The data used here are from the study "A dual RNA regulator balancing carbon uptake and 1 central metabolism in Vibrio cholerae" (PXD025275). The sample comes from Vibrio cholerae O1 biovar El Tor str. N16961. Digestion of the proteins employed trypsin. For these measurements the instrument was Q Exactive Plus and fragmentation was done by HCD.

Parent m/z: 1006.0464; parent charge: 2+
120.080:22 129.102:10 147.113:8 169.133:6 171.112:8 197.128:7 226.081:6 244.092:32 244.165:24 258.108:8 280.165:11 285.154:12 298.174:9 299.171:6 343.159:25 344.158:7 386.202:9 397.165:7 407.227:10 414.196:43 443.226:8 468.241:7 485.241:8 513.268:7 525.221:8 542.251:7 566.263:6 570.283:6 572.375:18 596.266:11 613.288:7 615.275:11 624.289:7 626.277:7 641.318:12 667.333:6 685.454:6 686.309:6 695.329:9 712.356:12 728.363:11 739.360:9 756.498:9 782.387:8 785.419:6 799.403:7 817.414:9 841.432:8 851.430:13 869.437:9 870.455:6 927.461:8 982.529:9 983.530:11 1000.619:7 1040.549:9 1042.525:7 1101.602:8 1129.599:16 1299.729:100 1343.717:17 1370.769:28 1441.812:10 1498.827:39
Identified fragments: 147.11 -> y1 +K | 572.38 -> y5 | 685.45 -> y6 +I | 756.50 -> y7 +A | 1000.62 -> y9 +LM | 1299.73 -> y12 +PSD | 1370.77 -> y13 +A | 1441.81 -> y14 +A | 1498.83 -> y15 +G | 171.11 -> b2 +AV | 285.15 -> b3 +N | 414.20 -> b4 +E | 513.27 -> b5 +V | 570.28 -> b6 +G | 641.32 -> b7 +A | 712.36 -> b8 +A | 129.10 -> y1-H2O | 397.17 -> b4-NH3 | 624.29 -> b7-NH3 | 695.33 -> b8-NH3 | 386.20 -> a4 | 226.08 -> internal NE-H2O | 244.09 -> internal NE | 299.17 -> internal VGAA | 343.16 -> internal VNE | 615.28 -> internal PSDLMA
Call: AVNEVGAAPSDLMAILQALK [99%]
Modified residues: none
Chemical formula: C88H151N23O28S
Error: -1.8 ppm
Source protein: Flagellar P-ring protein (flgI, Q9KQ14)
Location: 330-349
Measured neutral mass: 2010.078 Da